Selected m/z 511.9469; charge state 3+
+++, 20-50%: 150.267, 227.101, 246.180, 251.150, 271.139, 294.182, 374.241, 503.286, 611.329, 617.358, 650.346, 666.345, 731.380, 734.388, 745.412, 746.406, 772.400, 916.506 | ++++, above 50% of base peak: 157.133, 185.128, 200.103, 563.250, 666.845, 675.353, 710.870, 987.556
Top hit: IAQAYAGKEDQLVK [very high]
Elemental formula: C68H112N18O22; Calculated mass: 1532.8199 Da; Precursor error: -0.6 ppm; Bonds covered: 8 of 13; Taxon: Aquifex aeolicus; Neutral mass: 1532.819 Da; Order not fixed by the main ion series: A4-Y5, E9-L12, V13-K14
Identified fragments:
246.180	y2
731.380	y6
916.506	y8
987.556	y9
611.329	y11^2
710.870	y13^2
185.128	b2
675.353	b7
666.345	y12-H2O^2
666.845	y12-NH3^2
157.133	a2
200.103	int AQ
271.139	int AQA

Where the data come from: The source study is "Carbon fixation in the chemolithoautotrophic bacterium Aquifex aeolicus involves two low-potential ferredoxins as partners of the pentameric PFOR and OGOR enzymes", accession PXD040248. Biological source: Aquifex aeolicus. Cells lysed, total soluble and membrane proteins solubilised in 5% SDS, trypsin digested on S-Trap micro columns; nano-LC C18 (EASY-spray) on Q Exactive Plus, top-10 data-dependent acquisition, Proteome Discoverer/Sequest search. Sample conditions: strain: VF5; material: cells; medium: SME mineral medium with H2/CO2 and thiosulfate; time: late exponential phase; extract: soluble fraction. The protein sample was treated with trypsin for digestion. Fragmentation = HCD.